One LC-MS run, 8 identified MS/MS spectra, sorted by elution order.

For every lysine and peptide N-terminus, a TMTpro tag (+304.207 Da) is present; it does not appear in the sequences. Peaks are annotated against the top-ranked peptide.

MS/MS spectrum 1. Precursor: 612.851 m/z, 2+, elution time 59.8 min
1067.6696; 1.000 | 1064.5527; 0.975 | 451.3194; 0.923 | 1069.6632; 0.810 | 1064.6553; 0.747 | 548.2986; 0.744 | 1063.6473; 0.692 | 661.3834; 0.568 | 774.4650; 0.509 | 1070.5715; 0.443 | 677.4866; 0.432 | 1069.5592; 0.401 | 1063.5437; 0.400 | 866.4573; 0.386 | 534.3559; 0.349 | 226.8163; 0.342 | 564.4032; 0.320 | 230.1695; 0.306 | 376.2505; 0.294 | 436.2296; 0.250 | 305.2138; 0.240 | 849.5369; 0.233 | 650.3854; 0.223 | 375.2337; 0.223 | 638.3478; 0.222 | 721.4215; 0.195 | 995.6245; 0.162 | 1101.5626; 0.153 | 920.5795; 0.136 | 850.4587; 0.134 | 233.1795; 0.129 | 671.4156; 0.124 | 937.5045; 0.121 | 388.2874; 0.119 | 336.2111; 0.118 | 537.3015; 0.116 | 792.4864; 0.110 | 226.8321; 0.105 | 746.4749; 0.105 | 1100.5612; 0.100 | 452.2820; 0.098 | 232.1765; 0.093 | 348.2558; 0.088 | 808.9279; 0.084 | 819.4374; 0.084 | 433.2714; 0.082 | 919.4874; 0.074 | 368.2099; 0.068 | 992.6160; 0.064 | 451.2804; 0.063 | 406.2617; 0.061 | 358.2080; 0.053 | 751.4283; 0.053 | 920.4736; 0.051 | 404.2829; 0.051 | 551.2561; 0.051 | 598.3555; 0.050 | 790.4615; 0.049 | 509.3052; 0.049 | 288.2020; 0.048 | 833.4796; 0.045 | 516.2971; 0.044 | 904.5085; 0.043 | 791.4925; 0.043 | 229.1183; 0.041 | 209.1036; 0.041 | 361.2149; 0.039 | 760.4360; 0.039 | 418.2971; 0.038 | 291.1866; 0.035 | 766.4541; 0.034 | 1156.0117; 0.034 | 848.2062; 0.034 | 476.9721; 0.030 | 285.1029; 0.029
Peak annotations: 288.20 -> y2 +LR, 375.23 -> y3 +S, 819.44 -> y7, 406.26 -> b1 +T, 537.30 -> b2 +M, 650.39 -> b3 +L, 721.42 -> b4 +A, 850.46 -> b5 +E, 937.50 -> b6 +S, 358.21 -> y3-NH3, 919.49 -> b6-H2O, 509.31 -> a2, 305.21 -> intact tag
Rank 1: TMLAESLR
Confidence: very likely, 90%
Chemical formula: C46[13C]7H94N12[15N]2O16S
Protein's organism: Bdellovibrio bacteriovorus

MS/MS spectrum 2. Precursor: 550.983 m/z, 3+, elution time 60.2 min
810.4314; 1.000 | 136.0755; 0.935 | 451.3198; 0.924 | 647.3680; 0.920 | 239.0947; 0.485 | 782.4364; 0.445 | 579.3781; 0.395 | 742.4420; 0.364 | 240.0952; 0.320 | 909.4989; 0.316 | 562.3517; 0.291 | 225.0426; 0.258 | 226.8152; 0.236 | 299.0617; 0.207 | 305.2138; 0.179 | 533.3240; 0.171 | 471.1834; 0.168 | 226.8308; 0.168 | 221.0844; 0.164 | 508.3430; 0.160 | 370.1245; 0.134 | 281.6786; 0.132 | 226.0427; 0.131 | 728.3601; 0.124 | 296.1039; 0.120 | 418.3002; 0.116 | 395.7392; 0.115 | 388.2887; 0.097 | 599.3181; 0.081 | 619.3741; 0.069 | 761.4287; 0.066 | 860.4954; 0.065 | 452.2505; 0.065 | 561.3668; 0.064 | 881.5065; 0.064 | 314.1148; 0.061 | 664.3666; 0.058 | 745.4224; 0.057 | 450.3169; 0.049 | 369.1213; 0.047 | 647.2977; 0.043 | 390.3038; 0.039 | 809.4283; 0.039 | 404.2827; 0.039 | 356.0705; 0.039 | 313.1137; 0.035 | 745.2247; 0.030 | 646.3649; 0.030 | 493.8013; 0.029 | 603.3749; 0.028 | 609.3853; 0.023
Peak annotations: 451.32 -> y1 +K, 579.38 -> y2 +Q, 742.44 -> y3 +Y, 418.30 -> b1 +L, 533.32 -> b2 +D, 647.37 -> b4 +GG, 810.43 -> b5 +Y, 909.50 -> b6 +V, 561.37 -> y2-H2O, 281.68 -> y2-NH3^2, 390.30 -> a1, 562.35 -> a3, 619.37 -> a4, 782.44 -> a5, 881.51 -> a6, 136.08 -> Imm-Y, 305.21 -> intact tag
Rank 1: LDGGYVYQK
Confidence: near certain, 99%
Chemical formula: C64[13C]14H121N13[15N]4O21
Protein's organism: Bdellovibrio bacteriovorus

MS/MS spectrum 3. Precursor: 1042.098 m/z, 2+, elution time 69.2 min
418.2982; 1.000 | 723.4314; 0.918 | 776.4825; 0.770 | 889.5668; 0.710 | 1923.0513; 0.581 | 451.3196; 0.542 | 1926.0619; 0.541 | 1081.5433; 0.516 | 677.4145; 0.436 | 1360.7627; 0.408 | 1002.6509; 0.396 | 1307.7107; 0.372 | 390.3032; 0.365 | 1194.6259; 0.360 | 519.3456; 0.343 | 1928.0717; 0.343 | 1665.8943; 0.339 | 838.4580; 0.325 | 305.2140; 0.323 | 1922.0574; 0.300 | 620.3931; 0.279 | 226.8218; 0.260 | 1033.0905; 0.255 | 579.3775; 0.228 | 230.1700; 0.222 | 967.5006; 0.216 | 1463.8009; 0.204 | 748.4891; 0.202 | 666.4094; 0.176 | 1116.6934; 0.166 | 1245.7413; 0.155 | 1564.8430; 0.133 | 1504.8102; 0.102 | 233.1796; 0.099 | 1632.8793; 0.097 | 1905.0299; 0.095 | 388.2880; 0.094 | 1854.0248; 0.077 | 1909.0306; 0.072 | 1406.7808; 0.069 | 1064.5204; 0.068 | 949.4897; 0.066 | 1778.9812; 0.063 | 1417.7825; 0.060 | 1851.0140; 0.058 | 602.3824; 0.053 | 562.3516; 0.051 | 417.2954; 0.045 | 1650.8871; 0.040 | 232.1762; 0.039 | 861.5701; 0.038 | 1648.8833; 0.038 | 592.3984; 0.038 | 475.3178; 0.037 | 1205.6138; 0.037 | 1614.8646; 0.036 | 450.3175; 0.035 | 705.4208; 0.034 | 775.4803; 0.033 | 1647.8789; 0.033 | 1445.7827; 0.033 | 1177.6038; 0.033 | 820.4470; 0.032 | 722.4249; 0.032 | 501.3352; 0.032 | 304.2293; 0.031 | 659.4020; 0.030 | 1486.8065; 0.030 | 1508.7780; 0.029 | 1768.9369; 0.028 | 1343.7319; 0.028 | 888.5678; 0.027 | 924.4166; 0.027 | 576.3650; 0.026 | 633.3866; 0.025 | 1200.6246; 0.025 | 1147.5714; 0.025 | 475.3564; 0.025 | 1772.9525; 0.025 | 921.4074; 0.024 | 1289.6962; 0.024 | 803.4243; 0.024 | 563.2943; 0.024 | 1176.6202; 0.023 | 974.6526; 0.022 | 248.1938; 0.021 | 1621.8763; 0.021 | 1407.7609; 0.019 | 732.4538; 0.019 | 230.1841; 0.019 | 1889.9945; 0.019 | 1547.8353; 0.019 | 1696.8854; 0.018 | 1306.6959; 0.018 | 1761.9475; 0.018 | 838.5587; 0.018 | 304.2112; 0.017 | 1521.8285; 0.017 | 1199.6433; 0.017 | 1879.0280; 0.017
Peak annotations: 451.32 -> y1 +K, 579.38 -> y2 +Q, 666.41 -> y3 +S, 723.43 -> y4 +G, 838.46 -> y5 +D, 967.50 -> y6 +E, 1081.54 -> y7 +N, 1194.63 -> y8 +L, 1307.71 -> y9 +L, 1406.78 -> y10 +V, 1463.80 -> y11 +G, 1564.84 -> y12 +T, 1665.89 -> y13 +T, 418.30 -> b1 +I, 519.35 -> b2 +T, 620.39 -> b3 +T, 677.41 -> b4 +G, 776.48 -> b5 +V, 889.57 -> b6 +L, 1002.65 -> b7 +L, 1116.69 -> b8 +N, 1245.74 -> b9 +E, 1360.76 -> b10 +D, 1417.78 -> b11 +G, 1504.81 -> b12 +S, 1632.88 -> b13 +Q, 562.35 -> y2-NH3, 705.42 -> y4-H2O, 820.45 -> y5-H2O, 949.49 -> y6-H2O, 1064.52 -> y7-NH3, 1176.62 -> y8-H2O, 1177.60 -> y8-NH3, 1289.70 -> y9-H2O, 1445.78 -> y11-H2O, 1547.84 -> y12-NH3, 1647.88 -> y13-H2O, 1648.88 -> y13-NH3, 501.34 -> b2-H2O, 602.38 -> b3-H2O, 659.40 -> b4-H2O, 1343.73 -> b10-NH3, 1486.81 -> b12-H2O, 1614.86 -> b13-H2O, 390.30 -> a1, 592.40 -> a3, 748.49 -> a5, 861.57 -> a6, 974.65 -> a7, 1033.09 -> prec-H2O^2, 305.21 -> intact tag
Rank 1: ITTGVLLNEDGSQK
Confidence: near certain, 99%
Chemical formula: C78[13C]14H157N19[15N]4O30
Protein's organism: Bdellovibrio bacteriovorus

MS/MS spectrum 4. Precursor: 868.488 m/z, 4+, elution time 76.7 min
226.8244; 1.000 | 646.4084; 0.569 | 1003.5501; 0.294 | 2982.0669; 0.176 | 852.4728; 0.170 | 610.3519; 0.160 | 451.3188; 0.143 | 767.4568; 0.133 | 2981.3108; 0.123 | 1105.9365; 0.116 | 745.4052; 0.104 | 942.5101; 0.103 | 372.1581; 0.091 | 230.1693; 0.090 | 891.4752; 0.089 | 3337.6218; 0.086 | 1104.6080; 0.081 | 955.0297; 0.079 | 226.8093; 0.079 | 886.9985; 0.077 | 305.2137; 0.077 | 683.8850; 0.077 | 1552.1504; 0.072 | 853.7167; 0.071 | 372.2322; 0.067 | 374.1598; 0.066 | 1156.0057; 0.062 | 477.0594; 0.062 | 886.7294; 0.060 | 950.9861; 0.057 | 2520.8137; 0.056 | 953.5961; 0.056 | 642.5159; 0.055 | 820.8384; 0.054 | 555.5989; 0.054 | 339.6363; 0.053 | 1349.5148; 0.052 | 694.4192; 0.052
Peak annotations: 451.32 -> y1 +K, 955.03 -> y11^2, 1003.55 -> y12^2 +P, 942.51 -> y19^3, 646.41 -> b3 +LLD, 953.60 -> b6 +PPL, 610.35 -> b8^2 +HE, 683.89 -> b9^2 +F, 305.21 -> intact tag
Rank 1: LLDPPLHEFVPHTDEETKELAK
Confidence: very likely, 90%
Chemical formula: C140[13C]21H255N31[15N]6O46
Protein's organism: Bdellovibrio bacteriovorus

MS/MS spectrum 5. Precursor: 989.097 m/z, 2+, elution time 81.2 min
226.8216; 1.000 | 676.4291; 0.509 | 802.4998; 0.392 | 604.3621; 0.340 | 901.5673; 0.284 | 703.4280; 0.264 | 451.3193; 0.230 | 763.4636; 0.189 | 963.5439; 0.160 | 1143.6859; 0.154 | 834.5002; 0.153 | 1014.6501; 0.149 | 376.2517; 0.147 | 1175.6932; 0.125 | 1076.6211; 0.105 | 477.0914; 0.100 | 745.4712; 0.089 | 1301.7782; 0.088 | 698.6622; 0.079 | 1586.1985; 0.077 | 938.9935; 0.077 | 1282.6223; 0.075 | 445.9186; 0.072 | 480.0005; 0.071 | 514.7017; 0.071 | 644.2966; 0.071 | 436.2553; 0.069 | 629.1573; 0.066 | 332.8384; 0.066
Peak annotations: 451.32 -> y1 +K, 676.43 -> y3 +PQ, 763.46 -> y4 +S, 834.50 -> y5 +A, 963.54 -> y6 +E, 1076.62 -> y7 +L, 1175.69 -> y8 +V, 376.25 -> b1 +A, 604.36 -> b3 +LD, 703.43 -> b4 +V, 802.50 -> b5 +V, 901.57 -> b6 +V, 1014.65 -> b7 +L, 1143.69 -> b8 +E
Rank 1: ALDVVVLEASPQK
Confidence: near certain, 99%
Chemical formula: C77[13C]14H155N17[15N]4O26
Protein's organism: Bdellovibrio bacteriovorus

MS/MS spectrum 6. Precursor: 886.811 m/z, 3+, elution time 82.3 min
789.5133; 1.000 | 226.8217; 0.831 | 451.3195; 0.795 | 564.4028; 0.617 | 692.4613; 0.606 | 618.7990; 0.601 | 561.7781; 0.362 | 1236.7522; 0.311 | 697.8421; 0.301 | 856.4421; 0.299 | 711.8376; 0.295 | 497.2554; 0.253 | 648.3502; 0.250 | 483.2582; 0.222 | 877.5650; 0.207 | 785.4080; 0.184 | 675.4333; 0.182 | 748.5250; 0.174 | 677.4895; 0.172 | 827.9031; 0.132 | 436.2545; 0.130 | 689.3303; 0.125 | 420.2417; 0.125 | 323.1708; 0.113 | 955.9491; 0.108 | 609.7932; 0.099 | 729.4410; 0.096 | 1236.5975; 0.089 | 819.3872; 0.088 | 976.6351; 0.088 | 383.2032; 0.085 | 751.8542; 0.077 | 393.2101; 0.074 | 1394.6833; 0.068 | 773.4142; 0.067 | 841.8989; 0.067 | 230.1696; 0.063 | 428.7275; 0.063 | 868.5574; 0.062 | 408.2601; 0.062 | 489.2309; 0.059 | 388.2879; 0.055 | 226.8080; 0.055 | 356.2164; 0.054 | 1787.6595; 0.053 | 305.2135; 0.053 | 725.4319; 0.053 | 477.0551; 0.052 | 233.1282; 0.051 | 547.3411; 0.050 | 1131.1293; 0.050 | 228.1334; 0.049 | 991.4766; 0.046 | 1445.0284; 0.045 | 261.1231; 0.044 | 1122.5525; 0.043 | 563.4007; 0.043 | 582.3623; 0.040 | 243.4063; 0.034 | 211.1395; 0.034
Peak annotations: 451.32 -> y1 +K, 564.40 -> y2 +L, 677.49 -> y3 +L, 748.53 -> y4 +A, 877.57 -> y5 +E, 976.64 -> y6 +V, 1236.75 -> y8 +PY, 420.24 -> b1 +D, 648.35 -> b3 +LD, 785.41 -> b4 +H, 393.21 -> b4^2, 856.44 -> b5 +A, 428.73 -> b5^2, 497.26 -> b6^2 +H, 1122.55 -> b7 +E, 561.78 -> b7^2, 1236.60 -> b8 +N, 618.80 -> b8^2, 711.84 -> b9^2 +W, 841.90 -> b11^2 +PY, 955.95 -> b13^2 +VE, 991.48 -> b14^2 +A, 609.79 -> b8-H2O^2, 751.85 -> b10-NH3^2, 233.13 -> int(PY-CO), 261.12 -> int(PY), 489.23 -> int(PYVE), 305.21 -> intact tag
Rank 1: DLDHAHENWPYVEALLK
Confidence: near certain, 99%
Chemical formula: C110[13C]14H186N26[15N]4O34
Protein's organism: Bdellovibrio bacteriovorus

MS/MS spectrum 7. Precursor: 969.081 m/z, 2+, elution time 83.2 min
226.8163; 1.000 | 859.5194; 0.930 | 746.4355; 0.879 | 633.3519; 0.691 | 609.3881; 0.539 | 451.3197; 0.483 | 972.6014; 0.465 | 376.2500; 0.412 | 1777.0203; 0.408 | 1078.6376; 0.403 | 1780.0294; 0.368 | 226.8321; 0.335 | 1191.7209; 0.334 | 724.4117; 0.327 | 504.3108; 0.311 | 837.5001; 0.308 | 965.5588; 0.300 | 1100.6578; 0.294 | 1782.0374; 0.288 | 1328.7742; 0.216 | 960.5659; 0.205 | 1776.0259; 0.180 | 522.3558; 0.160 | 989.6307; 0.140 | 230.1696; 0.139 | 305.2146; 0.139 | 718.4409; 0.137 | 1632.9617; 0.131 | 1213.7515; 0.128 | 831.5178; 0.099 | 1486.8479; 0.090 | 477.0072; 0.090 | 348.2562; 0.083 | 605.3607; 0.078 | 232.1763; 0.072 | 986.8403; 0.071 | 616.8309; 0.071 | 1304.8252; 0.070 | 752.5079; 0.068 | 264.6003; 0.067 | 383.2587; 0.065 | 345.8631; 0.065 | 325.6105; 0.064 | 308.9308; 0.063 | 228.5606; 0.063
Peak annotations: 451.32 -> y1 +K, 522.36 -> y2 +A, 609.39 -> y3 +S, 724.41 -> y4 +D, 837.50 -> y5 +L, 965.56 -> y6 +Q, 1078.64 -> y7 +L, 1191.72 -> y8 +I, 1304.83 -> y9 +I, 376.25 -> b1 +A, 504.31 -> b2 +Q, 633.35 -> b3 +E, 746.44 -> b4 +I, 859.52 -> b5 +I, 972.60 -> b6 +L, 1100.66 -> b7 +Q, 1213.75 -> b8 +L, 1328.77 -> b9 +D, 1486.85 -> b11 +SA, 348.26 -> a1, 605.36 -> a3, 718.44 -> a4, 960.57 -> prec-NH3^2, 305.21 -> intact tag
Rank 1: AQEIILQLDSAK
Confidence: near certain, 99%
Chemical formula: C74[13C]14H151N17[15N]4O26
Protein's organism: Bdellovibrio bacteriovorus

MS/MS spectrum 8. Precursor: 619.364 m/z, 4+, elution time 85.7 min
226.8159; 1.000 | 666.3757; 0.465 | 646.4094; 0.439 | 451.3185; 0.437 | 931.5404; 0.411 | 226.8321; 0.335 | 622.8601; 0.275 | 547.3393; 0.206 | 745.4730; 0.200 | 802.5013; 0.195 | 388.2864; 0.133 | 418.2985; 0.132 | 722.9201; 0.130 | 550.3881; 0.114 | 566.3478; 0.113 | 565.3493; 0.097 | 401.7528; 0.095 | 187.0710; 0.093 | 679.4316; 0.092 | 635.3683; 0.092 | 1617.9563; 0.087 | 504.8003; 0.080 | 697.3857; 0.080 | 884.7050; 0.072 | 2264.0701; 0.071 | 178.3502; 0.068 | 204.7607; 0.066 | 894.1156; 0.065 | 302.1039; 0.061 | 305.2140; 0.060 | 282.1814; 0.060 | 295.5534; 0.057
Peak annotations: 451.32 -> y1 +K, 566.35 -> y2 +D, 697.39 -> y3 +M, 565.35 -> y4^2 +K, 622.86 -> y5^2 +D, 666.38 -> y6^2 +S, 722.92 -> y7^2 +I, 418.30 -> b1 +I, 547.34 -> b2 +E, 646.41 -> b3 +V, 745.47 -> b4 +V, 802.50 -> b5 +G, 931.54 -> b6 +E, 187.07 -> int(GE), 635.37 -> int(SDK), 305.21 -> intact tag
Rank 1: IEVVGEVISDKMDK
Confidence: near certain, 99%
Chemical formula: C91[13C]21H191N19[15N]6O33S
Protein's organism: Bdellovibrio bacteriovorus

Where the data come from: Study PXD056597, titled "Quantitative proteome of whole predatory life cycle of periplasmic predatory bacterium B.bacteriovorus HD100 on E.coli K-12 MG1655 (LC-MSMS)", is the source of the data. Organism of origin: Bdellovibrio bacteriovorus HD100. Cell pellets boiled in SDS/DTT, SP3 cleanup, trypsin digestion, TMTpro 18-plex labelling with pooled reference, high-pH reversed-phase prefractionation into 9 pools, nano-LC C18 DDA on Orbitrap with HCD. Experimental condition: strain: HD100 and K-12 MG1655; material: cell pellet; genotype: wild type; medium: Ca/HEPES buffer. Digested with trypsin. The instrument was Orbitrap Fusion Lumos.